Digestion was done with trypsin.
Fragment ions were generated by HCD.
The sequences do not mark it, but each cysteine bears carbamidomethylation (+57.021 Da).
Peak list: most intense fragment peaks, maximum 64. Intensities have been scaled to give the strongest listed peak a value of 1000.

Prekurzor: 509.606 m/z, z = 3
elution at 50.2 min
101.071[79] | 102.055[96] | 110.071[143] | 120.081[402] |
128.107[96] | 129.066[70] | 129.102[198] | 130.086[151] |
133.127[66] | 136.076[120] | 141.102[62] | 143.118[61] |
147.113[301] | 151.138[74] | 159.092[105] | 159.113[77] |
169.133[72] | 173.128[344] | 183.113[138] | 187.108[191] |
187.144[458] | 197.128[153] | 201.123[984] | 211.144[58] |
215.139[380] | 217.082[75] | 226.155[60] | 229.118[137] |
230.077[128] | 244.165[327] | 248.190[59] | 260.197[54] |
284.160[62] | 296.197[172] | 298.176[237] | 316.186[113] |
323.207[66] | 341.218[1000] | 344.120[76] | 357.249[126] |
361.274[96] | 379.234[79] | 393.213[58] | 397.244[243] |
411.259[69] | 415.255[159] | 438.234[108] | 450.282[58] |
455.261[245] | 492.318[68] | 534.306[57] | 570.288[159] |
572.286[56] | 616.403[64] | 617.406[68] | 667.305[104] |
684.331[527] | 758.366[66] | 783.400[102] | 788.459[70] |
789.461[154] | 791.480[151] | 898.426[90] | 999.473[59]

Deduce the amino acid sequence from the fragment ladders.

Precursor (3+) at m/z 509.606: neutral mass 1525.796 Da.

From a start of water plus a proton (19.018), the y ions read from the C-terminal end:
y1 147.113: +128.095 = K
y2 244.165: +97.052 = P
y3 341.218: +97.053 = P
y4 455.261: +114.043 = N
y5 570.288: +115.027 = D
y6 684.331: +114.043 = N
y7 783.400: +99.069 = V
y8 898.426: +115.026 = D
y9 999.473: +101.047 = T
The last y ion falls 527.33 short of MH+, which corresponds to residues left unassigned

b ions in order from the N-terminus, measured from a proton (1.007):
b2 201.123: +200.116 = possibly L/I + S, or T + V
b4 415.255: +214.132 = possibly L/I + T

From b 415.255, y 999.473 and the neutral mass: 113.08 = L/I

Result: <200.116><214.132>LTDVNDNPPK, incomplete where a mass is shown. Read L as L or I.

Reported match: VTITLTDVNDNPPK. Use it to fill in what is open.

- VT: calculated 200.116, observed 200.116
- IT: calculated 214.132, observed 214.132
Peptide mass: 1525.799 Da (calculated).

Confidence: 0.99
Peak labels:
341.218  y3
201.123  b2
684.331  y6
187.144  int(TI-CO)
215.139  int(TI)
173.128  a2
244.165  y2
147.113  y1
455.261  y4
397.244  b4-H2O
298.176  int(TIT-H2O)
129.102  y1-H2O
296.197  b3-H2O
415.255  b4
570.288  y5
197.128  int(TI-H2O)
130.086  y1-NH3
183.113  b2-H2O
230.077  int(ND)
316.186  int(TIT)
438.234  y4-NH3
667.305  y6-NH3
783.400  y7
898.426  y8
344.120  int(NDN)
217.082  int(TD)
323.207  y3-H2O
226.155  y2-H2O
999.473  y9